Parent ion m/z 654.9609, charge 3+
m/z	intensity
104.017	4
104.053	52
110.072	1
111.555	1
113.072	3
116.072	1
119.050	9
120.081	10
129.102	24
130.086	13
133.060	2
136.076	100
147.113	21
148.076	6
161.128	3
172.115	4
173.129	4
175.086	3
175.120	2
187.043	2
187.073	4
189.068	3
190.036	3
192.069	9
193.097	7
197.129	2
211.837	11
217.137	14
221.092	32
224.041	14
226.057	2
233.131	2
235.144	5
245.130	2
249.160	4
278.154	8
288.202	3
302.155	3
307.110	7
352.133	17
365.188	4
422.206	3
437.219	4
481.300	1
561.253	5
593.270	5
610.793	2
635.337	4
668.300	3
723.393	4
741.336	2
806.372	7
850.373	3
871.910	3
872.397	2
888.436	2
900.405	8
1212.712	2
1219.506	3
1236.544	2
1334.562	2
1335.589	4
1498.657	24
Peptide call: YGMIYVDRDNE(+14.02)GNGSMK
Match confidence: 80%
Competing matches: YGMIYVDR(+14.02)DNEGNGSMK 5%
The doubt is over which residue is modified.
Measured neutral mass: 1961.861 Da
Assigned peaks (top candidate): 104.053 [imm. M], 129.102 [y1-18], 130.086 [y1-17], 136.076 [imm. Y], 147.113 [y1], 189.068 [internal GM], 193.097 [a2], 217.137 [internal MI-28], 221.092 [b2], 245.130 [internal MI], 278.154 [y2], 302.155 [internal GMI], 352.133 [b3], 365.188 [y3], 422.206 [y4], 561.253 [y10(2+)], 593.270 [y6], 668.300 [y12(2+)], 806.372 [y14(2+)], 850.373 [y8], 900.405 [y16(2+)], 1219.506 [y11-17], 1335.589 [y12], 1498.657 [y13]

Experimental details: The specimen is from Bacillus subtilis subsp. subtilis str. 168. The sample: strain: 168. Cleavage enzyme: trypsin. Run on Q Exactive.